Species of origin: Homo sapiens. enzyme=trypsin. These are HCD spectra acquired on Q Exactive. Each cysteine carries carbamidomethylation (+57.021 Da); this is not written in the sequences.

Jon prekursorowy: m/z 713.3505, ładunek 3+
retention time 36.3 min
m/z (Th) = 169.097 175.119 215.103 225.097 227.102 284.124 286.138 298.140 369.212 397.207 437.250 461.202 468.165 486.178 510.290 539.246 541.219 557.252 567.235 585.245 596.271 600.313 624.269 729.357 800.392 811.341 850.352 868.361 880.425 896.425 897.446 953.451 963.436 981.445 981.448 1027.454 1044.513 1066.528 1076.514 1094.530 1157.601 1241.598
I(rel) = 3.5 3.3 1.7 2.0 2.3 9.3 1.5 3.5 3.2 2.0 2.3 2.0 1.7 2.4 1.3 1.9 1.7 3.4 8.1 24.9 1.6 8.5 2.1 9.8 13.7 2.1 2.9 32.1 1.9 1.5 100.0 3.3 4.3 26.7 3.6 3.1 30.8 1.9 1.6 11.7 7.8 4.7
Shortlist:
1. HSCTVPEGLLFPAEYYVR | 99%
Modifications: only the fixed ones; Formula: C98H144N24O28S; Calculated mass: 2137.0303 Da; Intensity explained: 94%; Bonds covered: 13 of 17; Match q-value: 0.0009; Source protein: Partner and localizer of BRCA2 (PALB2, Q86YC2); Species: Homo sapiens; Residues the ladder does not order: H1-S2, C3-T4, P6-E7, Y16-V17
Assignments:
* 175.12 = y1 +R
* 437.25 = y3 +YV
* 600.31 = y4 +Y
* 729.36 = y5 +E
* 800.39 = y6 +A
* 897.45 = y7 +P
* 1044.51 = y8 +F
* 1157.60 = y9 +L
* 225.10 = b2 +HS
* 486.18 = b4 +CT
* 585.25 = b5 +V
* 811.34 = b7 +PE
* 868.36 = b8 +G
* 981.45 = b9 +L
* 1094.53 = b10 +L
* 1241.60 = b11 +F
* 880.43 = y7-NH3
* 468.17 = b4-H2O
* 567.24 = b5-H2O
* 284.12 = b5-H2O^2
* 850.35 = b8-H2O
* 963.44 = b9-H2O
* 1076.51 = b10-H2O
* 557.25 = a5
* 953.45 = a9
* 1066.53 = a10
* 169.10 = internal-PA
* 227.10 = internal-PE
* 298.14 = internal-PAE
* 397.21 = internal-PEGL
* 461.20 = internal-PAEY
* 510.29 = internal-PEGLL
* 624.27 = internal-PAEYY